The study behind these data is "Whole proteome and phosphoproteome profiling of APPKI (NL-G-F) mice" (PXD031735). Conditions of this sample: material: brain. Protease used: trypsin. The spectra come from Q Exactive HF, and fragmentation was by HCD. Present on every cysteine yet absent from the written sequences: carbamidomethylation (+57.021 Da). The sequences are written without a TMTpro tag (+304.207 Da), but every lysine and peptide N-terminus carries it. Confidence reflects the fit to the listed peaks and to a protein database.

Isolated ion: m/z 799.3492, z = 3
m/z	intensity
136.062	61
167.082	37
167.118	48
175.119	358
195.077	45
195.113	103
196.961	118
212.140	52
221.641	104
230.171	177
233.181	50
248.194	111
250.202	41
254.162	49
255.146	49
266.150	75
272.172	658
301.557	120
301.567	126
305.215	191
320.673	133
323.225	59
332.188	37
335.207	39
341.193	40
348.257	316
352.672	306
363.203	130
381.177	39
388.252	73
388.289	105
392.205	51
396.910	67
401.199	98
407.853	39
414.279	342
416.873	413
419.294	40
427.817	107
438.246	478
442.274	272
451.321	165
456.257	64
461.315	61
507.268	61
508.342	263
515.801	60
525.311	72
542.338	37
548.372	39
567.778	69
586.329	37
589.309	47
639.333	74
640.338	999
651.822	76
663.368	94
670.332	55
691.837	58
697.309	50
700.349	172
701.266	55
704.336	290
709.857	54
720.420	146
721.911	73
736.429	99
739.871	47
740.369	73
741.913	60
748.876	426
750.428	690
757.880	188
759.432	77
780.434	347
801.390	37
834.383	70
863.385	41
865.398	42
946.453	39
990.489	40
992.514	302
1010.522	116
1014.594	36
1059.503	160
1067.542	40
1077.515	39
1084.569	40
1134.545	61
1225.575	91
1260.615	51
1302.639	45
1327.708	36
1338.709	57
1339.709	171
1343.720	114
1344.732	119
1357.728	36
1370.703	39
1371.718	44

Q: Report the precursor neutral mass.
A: A neutral mass of 2395.026 Da follows from (m/z − 1.00728) × 3.

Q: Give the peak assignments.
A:
  640.338 b3-CH4SO
  272.172 y2
  438.246 y4-H3PO4
  175.119 y1
  414.279 a1
  352.672 b3(2+)
  704.336 b3
  442.274 b1
  305.215 tag ion
  363.203 PPPA internal
  221.641 b1(2+)
  401.199 b4(2+)
  266.150 PPA internal
  525.311 b2-CH4SO
  255.146 y2-NH3
  254.162 y2-H2O
  589.309 b2
  341.193 y3-H3PO4
  381.177 y6-H3PO4(2+)
  801.390 b4

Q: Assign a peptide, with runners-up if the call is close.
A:
1) HM(ox)DPPPAPMQDRS(ph)PS(ph)PR (99%)

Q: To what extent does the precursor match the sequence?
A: We calculate m/z 799.3465, so the error is +3.4 ppm.

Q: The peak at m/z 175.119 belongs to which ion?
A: At m/z 175.119: y1, corresponding to the last residue (R), charge 1+.

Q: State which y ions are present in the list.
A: y1 and y2.

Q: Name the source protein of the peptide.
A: Microtubule-associated protein 1B (Map1b, P14873), residues 2193 to 2209.